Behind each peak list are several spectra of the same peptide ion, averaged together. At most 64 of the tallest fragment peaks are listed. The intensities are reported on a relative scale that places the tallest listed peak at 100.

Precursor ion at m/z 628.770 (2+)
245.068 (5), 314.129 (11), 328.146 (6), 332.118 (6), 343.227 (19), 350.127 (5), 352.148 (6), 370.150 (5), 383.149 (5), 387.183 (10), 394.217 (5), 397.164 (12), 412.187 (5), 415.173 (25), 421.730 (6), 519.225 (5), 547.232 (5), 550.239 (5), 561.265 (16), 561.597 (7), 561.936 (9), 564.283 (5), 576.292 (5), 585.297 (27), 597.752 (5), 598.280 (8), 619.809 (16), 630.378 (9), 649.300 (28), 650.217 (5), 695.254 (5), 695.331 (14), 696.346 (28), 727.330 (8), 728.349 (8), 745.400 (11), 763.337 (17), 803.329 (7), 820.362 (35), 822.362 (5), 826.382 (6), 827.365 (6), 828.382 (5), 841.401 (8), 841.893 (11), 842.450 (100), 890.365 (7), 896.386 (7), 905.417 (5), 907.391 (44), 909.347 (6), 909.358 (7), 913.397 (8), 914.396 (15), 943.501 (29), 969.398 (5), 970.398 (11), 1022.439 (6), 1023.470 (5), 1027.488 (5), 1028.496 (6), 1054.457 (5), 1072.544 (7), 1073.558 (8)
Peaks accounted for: y6 649.30, y7 +N 763.34, y8 +G 820.36, y9 +S 907.39, y10 +F 1054.46, b3 +DSF 350.13, b7 695.25, y8-NH3 803.33, y9-NH3 890.37, y10-NH3 2+ 519.23, b3-H2O 332.12
Rank 1: DSFSGNSGLC(+57.02)GR
Confidence in the match: 99%
Modified residues: carbamidomethylation on C10; Formula: C49H77N17O20S; Residues the ladder does not order: D1-S2, G8-R12

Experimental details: Sample source (organism): Zea mays. Fragmentation | CID.